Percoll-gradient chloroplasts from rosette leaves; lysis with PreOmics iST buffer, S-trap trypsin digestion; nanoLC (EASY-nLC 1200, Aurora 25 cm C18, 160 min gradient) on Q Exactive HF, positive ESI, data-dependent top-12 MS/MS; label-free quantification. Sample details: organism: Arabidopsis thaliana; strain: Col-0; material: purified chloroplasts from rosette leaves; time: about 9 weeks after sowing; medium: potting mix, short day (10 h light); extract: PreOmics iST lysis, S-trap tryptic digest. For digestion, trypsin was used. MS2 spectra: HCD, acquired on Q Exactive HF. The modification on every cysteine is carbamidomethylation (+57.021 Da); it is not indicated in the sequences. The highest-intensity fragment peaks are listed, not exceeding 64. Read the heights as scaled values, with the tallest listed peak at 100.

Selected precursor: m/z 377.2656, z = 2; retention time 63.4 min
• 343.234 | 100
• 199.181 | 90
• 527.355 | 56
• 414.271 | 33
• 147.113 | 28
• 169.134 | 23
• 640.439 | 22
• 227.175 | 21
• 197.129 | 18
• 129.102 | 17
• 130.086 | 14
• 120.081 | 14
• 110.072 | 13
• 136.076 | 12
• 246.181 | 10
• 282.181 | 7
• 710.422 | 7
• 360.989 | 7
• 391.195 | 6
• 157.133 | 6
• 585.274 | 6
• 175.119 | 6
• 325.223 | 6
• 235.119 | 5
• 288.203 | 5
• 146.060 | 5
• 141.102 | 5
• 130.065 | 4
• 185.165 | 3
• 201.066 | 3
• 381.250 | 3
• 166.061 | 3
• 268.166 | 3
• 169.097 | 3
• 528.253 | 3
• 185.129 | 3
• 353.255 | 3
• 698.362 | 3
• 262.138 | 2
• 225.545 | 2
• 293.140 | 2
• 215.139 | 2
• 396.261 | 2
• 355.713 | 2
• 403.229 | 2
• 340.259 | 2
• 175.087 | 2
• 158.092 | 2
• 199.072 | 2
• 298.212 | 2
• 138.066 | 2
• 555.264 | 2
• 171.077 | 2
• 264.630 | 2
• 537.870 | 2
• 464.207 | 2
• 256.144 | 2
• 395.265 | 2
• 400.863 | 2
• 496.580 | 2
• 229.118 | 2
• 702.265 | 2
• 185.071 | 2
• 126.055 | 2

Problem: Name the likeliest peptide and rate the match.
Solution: LLLAPVK, probability 99%

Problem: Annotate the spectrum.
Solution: y1-H2O+ 129.102, y1-NH3+ 130.086, internal-AP-CO 141.102, y1+ 147.113, internal-LA-CO 157.133, internal-AP 169.097, internal-PV-CO 169.134, internal-LA 185.129, internal-PV 197.129, a2+ 199.181, b2+ 227.175, y2+ 246.181, internal-APV 268.166, internal-LAP 282.181, internal-LLA 298.212, y3-H2O+ 325.223, b3+ 340.259, y3+ 343.234, internal-LAPV 381.250, internal-LLAP 395.265, y4-H2O+ 396.261, y4+ 414.271, y5+ 527.355, y6+ 640.439

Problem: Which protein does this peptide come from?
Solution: (thale cress) hypothetical protein (AT9943_LOCUS14067, A0A7G2ESL0, Arabidopsis thaliana), residues 574 to 580; it is shared, with other genes numbering 5.

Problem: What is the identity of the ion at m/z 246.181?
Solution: m/z 246.181 is identified as y2+, representing the last 2 residues (VK), charge 1+.

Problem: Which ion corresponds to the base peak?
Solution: m/z 343.234 corresponds to y3+, i.e. the last 3 residues (PVK), charge 1+.